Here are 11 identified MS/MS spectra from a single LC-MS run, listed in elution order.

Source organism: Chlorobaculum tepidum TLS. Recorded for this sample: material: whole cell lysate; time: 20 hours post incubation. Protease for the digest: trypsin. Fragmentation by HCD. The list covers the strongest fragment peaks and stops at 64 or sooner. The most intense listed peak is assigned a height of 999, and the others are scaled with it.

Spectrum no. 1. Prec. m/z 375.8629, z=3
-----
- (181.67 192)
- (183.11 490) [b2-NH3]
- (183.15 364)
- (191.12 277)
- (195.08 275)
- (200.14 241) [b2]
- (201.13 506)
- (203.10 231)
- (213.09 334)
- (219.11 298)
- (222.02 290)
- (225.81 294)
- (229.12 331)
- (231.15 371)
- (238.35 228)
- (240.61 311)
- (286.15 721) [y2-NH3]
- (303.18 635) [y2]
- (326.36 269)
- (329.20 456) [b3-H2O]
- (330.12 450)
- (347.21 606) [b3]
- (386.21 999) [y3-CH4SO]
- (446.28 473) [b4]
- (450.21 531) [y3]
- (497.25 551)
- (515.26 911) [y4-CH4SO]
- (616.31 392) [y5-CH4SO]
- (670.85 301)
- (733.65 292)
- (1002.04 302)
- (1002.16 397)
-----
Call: KAFVTEM[Oxidation]QR
Match probability: 98%
Alternative assignments: none in contention
Calculated monoisotopic mass: 1124.5648 Da
Intensity explained: 48%
Source protein: Probable endonuclease 4 (nfo, Q8KFL0)

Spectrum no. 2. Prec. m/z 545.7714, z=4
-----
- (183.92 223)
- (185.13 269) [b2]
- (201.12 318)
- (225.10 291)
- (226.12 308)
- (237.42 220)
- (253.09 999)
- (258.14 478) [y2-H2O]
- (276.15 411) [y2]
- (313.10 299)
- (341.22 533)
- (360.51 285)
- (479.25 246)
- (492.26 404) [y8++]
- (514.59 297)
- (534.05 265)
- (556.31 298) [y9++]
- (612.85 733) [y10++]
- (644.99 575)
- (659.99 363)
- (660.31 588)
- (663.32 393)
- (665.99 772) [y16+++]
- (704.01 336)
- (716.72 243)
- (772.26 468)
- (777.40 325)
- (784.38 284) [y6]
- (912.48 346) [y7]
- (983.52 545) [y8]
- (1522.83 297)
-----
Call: AIDHM[Oxidation]QEDLKAKEELHEK
Match probability: 90%
Alternative assignments: none in contention
Calculated monoisotopic mass: 2179.0579 Da
Intensity explained: 37%
Source protein: Transcriptional regulator (CT1571, Q8KC55)

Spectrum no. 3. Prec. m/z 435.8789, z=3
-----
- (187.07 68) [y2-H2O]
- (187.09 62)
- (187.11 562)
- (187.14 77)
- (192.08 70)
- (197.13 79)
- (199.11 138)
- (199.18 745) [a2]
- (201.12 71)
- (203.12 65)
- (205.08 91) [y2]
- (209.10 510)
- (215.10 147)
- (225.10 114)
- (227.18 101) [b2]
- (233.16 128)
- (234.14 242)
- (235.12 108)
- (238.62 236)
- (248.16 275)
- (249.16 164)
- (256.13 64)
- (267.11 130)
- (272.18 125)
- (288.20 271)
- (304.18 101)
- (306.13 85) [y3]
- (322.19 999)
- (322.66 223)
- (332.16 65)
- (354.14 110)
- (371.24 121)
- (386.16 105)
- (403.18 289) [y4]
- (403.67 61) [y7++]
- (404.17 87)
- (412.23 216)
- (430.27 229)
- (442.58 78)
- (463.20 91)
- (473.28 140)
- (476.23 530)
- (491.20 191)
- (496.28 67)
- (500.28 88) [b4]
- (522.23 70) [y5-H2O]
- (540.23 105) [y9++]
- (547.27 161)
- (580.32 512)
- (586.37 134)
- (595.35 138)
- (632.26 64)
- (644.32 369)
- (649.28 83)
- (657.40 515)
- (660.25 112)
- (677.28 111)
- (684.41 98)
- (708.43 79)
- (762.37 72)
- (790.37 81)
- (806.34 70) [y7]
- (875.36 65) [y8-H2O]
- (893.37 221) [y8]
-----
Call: LLWSHEHPTGE
Match probability: 99%
Alternative assignments: none in contention
Calculated monoisotopic mass: 1304.6149 Da
Intensity explained: 18%
Source protein: NAD kinase (nadK, Q8KG83)

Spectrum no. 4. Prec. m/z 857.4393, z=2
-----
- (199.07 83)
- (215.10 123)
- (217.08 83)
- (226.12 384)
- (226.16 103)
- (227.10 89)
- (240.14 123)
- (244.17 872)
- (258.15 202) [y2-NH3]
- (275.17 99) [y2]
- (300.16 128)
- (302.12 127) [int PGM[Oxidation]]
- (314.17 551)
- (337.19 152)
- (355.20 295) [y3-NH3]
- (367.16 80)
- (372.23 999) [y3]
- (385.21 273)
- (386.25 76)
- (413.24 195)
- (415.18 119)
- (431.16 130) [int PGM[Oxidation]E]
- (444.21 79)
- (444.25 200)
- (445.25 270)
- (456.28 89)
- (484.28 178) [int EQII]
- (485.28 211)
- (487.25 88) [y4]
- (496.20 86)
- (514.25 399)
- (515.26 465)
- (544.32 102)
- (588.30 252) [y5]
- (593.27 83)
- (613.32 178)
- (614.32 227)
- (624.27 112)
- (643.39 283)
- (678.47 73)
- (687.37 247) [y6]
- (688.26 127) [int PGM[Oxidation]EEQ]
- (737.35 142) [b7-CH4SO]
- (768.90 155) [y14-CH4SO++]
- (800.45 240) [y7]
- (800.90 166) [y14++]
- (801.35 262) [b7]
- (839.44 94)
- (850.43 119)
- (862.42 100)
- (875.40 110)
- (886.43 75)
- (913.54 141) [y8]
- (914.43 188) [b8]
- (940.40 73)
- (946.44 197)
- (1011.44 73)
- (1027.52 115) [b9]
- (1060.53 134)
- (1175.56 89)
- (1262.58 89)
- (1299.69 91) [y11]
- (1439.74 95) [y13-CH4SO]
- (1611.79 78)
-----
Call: IPGM[Oxidation]EEQIIVTDPQK
Match probability: 99%
Alternative assignments: none in contention
Calculated monoisotopic mass: 1712.8655 Da
Intensity explained: 37%
Source protein: DNA translocase FtsK (ftsK, Q8KBK0)

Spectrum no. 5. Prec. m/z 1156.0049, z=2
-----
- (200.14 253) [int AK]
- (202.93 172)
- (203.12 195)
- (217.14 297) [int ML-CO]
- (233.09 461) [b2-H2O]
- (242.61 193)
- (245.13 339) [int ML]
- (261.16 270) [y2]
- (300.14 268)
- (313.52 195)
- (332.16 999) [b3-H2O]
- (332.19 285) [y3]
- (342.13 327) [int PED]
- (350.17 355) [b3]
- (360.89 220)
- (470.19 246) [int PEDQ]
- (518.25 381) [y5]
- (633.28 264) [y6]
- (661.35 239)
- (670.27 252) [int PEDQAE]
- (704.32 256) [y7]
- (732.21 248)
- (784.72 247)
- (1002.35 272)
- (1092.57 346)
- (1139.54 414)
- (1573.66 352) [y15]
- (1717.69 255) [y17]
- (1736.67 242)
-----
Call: YSVMLGSPEDQAEAEADADAKN
Match probability: 90%
Alternative assignments: none in contention
Calculated monoisotopic mass: 2309.9958 Da
Intensity explained: 63%
Source protein: Small ribosomal subunit protein bS6 (rpsF, Q8KAM1)

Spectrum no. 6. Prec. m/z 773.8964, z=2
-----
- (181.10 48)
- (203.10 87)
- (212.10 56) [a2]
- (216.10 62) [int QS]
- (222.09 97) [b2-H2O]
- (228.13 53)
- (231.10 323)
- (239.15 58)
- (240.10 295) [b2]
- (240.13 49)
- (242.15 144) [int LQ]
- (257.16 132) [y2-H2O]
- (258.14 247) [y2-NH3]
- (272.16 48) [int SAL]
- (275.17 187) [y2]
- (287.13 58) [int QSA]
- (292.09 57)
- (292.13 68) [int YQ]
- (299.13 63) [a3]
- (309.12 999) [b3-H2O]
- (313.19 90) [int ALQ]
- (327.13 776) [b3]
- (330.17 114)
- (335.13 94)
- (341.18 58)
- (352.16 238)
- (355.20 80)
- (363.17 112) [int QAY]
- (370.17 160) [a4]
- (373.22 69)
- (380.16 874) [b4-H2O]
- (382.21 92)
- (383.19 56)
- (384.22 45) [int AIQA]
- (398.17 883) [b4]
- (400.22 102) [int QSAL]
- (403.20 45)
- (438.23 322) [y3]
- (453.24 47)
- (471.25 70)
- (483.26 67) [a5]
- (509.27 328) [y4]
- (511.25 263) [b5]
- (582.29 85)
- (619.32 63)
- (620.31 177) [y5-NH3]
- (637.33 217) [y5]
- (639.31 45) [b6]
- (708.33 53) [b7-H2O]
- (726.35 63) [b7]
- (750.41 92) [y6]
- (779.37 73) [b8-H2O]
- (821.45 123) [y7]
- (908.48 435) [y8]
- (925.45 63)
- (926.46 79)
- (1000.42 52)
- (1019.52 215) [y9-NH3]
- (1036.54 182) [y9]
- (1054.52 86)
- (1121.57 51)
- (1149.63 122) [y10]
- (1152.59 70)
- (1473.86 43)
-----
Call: [Gln->pyro-Glu]-QQSALQSAIQAYQK
Match probability: 99%
Alternative assignments: none in contention
Calculated monoisotopic mass: 1545.7787 Da
Intensity explained: 79%
Source protein: Outer membrane protein OmpH (ompH, Q8KFR8)

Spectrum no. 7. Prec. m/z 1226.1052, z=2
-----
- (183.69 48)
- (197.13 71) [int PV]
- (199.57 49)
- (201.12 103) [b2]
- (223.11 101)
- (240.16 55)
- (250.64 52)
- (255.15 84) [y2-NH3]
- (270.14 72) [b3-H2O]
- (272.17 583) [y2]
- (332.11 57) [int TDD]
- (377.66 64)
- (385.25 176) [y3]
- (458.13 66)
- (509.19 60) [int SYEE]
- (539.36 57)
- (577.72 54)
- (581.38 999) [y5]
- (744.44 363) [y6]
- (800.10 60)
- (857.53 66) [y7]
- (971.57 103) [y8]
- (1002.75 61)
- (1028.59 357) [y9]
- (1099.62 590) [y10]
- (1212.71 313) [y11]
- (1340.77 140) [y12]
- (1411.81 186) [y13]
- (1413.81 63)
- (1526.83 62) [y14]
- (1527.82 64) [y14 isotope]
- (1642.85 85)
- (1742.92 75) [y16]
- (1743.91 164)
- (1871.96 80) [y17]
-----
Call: SLSYEETDDAQIAGNIYPVIPR
Match probability: 99%
Alternative assignments: none in contention
Calculated monoisotopic mass: 2450.1965 Da
Intensity explained: 82%
Source protein: Multidrug resistance protein A (emrA, Q8KG63)

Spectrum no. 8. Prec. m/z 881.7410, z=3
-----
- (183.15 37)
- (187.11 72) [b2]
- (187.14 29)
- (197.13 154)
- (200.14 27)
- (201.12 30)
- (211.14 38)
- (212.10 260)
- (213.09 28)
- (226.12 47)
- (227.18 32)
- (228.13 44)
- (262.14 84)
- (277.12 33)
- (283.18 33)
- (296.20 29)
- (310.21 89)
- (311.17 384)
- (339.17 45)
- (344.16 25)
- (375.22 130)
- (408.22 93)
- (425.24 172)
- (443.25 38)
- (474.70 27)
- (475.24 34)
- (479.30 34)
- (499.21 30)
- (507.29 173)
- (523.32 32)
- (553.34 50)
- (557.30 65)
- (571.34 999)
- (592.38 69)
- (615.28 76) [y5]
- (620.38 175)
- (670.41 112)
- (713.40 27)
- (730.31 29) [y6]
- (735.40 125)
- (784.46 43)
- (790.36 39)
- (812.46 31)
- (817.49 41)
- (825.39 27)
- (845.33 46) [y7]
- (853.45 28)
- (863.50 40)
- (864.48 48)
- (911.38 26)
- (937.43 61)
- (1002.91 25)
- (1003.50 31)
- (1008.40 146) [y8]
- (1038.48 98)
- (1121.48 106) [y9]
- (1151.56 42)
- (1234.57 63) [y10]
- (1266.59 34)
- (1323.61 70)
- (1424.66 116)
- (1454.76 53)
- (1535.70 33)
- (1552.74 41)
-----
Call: SVLNQTM[Oxidation]DDFELLIYDDHSTDR
Match probability: 90%
Alternative assignments: none in contention
Calculated monoisotopic mass: 2642.1806 Da
Intensity explained: 10%
Source protein: Glycosyl transferase (CT0919, Q8KDX5)

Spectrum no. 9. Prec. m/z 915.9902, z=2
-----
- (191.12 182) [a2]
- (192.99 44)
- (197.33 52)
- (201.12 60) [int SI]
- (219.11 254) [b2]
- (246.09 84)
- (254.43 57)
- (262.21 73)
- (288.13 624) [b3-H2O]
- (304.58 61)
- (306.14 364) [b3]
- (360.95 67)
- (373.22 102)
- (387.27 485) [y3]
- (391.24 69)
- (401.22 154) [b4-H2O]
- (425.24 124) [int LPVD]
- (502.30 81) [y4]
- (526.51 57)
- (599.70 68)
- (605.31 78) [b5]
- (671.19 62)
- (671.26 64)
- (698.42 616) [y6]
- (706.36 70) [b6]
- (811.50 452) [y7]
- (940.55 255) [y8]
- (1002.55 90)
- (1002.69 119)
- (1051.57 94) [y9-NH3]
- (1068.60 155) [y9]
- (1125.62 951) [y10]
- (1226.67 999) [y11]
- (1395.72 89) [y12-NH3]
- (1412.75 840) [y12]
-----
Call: AFSIWTGQELPVDLVR
Match probability: 99%
Alternative assignments: none in contention
Calculated monoisotopic mass: 1829.9676 Da
Intensity explained: 87%
Source protein: Shikimate dehydrogenase (NADP(+)) (aroE, Q8KBH8)

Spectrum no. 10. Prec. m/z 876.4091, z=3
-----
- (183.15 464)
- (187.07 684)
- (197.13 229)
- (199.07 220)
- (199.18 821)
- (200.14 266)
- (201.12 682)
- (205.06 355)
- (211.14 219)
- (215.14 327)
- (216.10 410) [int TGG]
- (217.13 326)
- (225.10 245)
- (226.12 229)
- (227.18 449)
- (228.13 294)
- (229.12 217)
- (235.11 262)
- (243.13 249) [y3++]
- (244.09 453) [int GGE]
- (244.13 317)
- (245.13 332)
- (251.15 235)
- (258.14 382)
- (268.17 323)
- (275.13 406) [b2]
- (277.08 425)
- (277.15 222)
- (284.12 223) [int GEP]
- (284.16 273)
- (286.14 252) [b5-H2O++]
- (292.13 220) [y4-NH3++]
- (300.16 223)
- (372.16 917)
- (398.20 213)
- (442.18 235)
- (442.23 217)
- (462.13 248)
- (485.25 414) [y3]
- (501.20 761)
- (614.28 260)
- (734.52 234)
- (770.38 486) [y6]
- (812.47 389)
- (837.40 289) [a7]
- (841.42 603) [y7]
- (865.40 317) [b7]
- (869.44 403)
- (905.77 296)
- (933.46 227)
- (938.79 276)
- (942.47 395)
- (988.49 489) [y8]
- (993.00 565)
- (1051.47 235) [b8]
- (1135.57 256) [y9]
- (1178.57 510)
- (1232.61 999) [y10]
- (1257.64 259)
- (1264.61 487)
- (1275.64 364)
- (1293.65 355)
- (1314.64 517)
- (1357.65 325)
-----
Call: HHQVSFEWTGGEPFFAGIDFYR
Match probability: 90%
Alternative assignments: none in contention
Calculated monoisotopic mass: 2626.2030 Da
Intensity explained: 27%
Source protein: AslB/AtsB family protein (CT0792, Q8KE97)

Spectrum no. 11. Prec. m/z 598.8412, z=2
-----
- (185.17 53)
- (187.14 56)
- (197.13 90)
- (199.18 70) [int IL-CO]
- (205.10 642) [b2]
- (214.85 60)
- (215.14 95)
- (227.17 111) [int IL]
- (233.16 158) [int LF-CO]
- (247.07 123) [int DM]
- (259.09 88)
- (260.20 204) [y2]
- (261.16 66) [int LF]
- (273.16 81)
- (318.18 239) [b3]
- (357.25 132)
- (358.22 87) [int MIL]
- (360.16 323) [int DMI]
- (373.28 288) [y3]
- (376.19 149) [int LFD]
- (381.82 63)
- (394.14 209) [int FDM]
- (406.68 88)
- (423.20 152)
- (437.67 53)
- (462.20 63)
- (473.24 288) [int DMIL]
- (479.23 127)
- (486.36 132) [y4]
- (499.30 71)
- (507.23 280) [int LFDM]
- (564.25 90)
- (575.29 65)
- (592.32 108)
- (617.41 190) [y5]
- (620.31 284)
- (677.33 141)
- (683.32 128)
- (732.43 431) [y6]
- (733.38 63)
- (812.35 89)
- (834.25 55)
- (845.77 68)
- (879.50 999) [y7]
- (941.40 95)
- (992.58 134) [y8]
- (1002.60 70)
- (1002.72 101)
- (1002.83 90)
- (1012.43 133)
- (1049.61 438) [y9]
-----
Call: FGLFDMILIK
Match probability: 99%
Alternative assignments: none in contention
Calculated monoisotopic mass: 1195.6675 Da
Intensity explained: 66%
Source protein: Probable nicotinate-nucleotide pyrophosphorylase [carboxylating] (nadC, Q8KB55)